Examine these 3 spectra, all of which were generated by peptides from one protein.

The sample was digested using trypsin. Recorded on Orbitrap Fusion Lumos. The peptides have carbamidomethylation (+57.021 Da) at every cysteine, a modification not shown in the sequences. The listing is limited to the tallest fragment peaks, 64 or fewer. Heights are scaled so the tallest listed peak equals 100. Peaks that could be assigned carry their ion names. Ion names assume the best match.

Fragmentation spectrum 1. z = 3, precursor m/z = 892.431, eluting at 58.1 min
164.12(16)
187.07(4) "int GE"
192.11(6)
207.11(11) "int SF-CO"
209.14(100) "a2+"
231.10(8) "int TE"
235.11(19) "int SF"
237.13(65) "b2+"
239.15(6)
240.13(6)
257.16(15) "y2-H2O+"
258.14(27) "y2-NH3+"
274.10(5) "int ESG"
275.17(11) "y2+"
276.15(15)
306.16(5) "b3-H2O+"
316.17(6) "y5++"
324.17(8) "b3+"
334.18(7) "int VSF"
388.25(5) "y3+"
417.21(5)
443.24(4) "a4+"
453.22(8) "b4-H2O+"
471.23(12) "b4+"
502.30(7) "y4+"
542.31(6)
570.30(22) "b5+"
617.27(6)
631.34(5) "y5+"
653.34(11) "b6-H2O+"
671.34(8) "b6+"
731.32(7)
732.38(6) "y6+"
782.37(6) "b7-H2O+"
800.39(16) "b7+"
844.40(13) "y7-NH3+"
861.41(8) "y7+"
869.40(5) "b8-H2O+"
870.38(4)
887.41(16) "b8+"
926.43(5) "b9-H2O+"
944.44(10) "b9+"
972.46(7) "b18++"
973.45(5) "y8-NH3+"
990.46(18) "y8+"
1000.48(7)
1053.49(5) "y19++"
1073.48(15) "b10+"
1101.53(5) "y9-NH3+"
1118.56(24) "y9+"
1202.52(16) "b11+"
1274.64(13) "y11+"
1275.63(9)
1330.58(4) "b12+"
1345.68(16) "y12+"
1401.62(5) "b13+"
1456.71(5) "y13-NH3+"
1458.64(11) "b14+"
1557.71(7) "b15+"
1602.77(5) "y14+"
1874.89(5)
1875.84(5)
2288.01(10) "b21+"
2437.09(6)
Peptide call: HVSFVTESGEEQAGVKEETENIQK, probability 0.99

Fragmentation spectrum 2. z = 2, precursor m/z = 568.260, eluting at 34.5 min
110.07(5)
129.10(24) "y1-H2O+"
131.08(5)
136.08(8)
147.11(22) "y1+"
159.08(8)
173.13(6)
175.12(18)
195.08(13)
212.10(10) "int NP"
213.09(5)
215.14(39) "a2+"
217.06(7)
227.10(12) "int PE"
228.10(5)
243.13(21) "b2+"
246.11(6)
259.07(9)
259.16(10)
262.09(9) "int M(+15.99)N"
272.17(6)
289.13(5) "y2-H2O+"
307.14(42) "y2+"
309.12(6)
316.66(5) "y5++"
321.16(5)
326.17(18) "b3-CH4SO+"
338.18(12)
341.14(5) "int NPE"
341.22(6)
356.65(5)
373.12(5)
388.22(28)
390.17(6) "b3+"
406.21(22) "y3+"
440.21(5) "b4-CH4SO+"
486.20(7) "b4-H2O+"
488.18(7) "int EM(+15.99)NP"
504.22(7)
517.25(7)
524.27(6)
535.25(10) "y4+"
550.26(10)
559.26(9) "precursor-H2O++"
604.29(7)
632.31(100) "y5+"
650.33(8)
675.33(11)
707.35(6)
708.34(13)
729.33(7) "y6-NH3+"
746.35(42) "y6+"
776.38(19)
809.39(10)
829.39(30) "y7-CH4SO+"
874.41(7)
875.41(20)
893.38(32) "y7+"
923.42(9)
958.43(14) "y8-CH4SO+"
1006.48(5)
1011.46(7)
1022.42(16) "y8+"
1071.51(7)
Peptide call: LEM(+15.99)NPEVCK, probability 0.99

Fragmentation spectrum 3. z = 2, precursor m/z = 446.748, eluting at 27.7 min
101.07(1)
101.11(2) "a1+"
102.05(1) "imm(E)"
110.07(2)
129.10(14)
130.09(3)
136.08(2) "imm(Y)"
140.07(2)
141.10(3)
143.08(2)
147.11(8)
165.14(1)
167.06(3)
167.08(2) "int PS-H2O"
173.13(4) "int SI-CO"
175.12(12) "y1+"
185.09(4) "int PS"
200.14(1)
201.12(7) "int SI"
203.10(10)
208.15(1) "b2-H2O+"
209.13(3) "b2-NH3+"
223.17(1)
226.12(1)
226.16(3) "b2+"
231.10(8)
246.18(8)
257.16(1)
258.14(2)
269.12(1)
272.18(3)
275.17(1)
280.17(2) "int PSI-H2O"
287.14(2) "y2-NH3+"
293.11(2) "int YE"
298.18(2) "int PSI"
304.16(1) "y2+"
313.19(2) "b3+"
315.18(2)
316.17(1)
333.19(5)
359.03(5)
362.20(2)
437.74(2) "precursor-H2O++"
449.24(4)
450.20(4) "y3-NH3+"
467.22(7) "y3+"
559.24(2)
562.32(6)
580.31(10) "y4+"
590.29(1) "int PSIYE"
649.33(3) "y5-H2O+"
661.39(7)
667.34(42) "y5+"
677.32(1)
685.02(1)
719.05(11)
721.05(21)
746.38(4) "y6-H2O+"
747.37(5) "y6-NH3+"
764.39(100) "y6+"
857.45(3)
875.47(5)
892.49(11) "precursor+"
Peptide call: KPSIYER, probability 0.99

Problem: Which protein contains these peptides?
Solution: Uncharacterized protein (g.37678, A0A1B6F2Y0, Cuerna arida).

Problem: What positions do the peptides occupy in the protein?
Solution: HVSFVTESGEEQAGVKEETENIQK (133-156), LEMNPEVCK (611-619), KPSIYER (675-681).

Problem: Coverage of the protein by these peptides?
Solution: The peptides include 40 of the 729 residues of the protein (5%).